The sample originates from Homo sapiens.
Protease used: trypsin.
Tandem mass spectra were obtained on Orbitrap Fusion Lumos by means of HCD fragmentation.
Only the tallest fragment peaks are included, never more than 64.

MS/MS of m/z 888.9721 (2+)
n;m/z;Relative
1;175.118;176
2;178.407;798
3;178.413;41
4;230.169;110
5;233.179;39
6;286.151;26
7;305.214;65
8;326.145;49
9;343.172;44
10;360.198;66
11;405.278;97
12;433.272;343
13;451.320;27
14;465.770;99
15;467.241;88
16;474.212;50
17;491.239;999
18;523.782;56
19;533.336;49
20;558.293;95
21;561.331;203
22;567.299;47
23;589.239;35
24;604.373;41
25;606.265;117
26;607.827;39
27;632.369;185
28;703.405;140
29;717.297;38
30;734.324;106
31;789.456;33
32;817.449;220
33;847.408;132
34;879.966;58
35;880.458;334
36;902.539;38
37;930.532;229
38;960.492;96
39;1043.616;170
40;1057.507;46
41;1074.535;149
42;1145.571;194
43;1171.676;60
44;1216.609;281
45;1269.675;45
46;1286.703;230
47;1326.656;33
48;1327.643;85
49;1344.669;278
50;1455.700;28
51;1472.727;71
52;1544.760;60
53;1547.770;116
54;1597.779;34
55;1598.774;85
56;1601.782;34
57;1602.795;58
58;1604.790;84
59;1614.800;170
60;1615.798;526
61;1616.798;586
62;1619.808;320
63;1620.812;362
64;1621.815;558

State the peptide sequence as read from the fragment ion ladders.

For precursor m/z 888.9721 and charge 2+: neutral mass 1775.930 Da.

y-ion ladder, read starting at the C-terminus, from H2O plus a proton (19.018):
y1 175.118: +156.100 = R
y3 360.198: +185.080 = a gap consistent with A + N, or G + Q
y4 491.239: +131.041 = M
y5 606.265: +115.026 = D
y6 734.324: +128.059 = Q
y7 847.408: +113.084 = L/I
y8 960.492: +113.084 = L/I
y9 1074.535: +114.043 = N
y10 1145.571: +71.036 = A
y11 1216.609: +71.038 = A
y12 1344.669: +128.060 = Q
Last y -> MH+ (whole peptide): 432.27 = Q with the terminal +304.21

b series (read from the N-terminus; start 1.007, a proton):
b1 433.272: +432.265 = Q with the terminal +304.21
b2 561.331: +128.059 = Q
b3 632.369: +71.038 = A
b4 703.405: +71.036 = A
b5 817.449: +114.044 = N
b6 930.532: +113.083 = L/I
b7 1043.616: +113.084 = L/I
b8 1171.676: +128.060 = Q
b9 1286.703: +115.027 = D

Partial sequence: (+304.21)-QQAANLLQDM[gap 185.080]R. L stands for leucine or isoleucine, which have the same mass.

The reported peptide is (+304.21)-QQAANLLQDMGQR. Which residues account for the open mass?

GQ accounts for the 185.080 gap (calc. 185.080).
The peptide's calculated mass is 1775.927 Da.

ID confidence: 99%
Peak annotations:
ion	m/z
y1	175.118
y2-NH3	286.151
tag ion	305.214
y3-NH3	343.172
y3	360.198
a1	405.278
b1	433.272
y4-NH3	474.212
y4	491.239
a2	533.336
b2	561.331
y5-NH3	589.239
a3	604.373
y5	606.265
b3	632.369
b4	703.405
y6-NH3	717.297
y6	734.324
a5	789.456
b5	817.449
y7	847.408
prec-H2O^2	879.966
prec-NH3^2	880.458
a6	902.539
b6	930.532
y8	960.492
b7	1043.616
y9-NH3	1057.507
y9	1074.535
y10	1145.571
b8	1171.676
y11	1216.609
b9-NH3	1269.675
b9	1286.703
y12-H2O	1326.656
y12-NH3	1327.643
y12	1344.669